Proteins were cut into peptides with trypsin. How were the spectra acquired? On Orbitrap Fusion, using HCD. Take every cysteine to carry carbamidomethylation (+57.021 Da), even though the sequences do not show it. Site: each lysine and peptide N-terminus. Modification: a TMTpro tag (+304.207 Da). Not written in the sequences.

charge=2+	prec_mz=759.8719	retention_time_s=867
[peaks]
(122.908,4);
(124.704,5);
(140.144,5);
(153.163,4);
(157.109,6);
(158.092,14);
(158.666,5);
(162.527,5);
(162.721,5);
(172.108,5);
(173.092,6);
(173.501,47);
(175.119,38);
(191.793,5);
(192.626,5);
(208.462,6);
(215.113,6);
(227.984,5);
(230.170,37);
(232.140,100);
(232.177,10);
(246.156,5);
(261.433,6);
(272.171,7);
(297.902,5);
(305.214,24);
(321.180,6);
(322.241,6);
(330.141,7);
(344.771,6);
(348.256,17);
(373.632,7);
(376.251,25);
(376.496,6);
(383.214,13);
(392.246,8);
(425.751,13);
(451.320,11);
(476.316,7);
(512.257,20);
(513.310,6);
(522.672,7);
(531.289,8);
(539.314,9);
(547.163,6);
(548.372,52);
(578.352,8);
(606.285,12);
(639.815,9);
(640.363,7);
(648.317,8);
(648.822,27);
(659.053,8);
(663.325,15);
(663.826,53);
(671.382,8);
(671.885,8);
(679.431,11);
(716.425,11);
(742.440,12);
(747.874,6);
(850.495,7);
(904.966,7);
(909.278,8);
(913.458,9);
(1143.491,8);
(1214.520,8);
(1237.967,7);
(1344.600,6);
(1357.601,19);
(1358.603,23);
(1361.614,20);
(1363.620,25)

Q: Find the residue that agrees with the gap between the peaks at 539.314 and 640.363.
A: Here the gap is 101.049, a match for threonine (T) with its residue mass of 101.048.

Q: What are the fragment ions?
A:
232.140 → y2+
175.119 → y1+
376.251 → b1+
305.214 → cleaved tag
348.256 → a1+
158.092 → y1-NH3+
606.285 → y6+
913.458 → b6+
539.314 → b2+
1143.491 → y11+
640.363 → b3+
330.141 → y3-NH3+
215.113 → y2-NH3+
157.109 → y1-H2O+

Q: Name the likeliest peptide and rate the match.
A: AYTGSESTADGR - near certain, 99%

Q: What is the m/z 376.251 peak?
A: The m/z 376.251 peak is b1+, meaning the first residue (A), charge 1+.

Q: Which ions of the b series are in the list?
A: b1, b2, b3 and b6.

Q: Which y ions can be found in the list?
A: y1, y2, y6 and y11.

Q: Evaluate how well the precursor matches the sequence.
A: From the calculated m/z, 759.8714, an error of +0.7 ppm follows.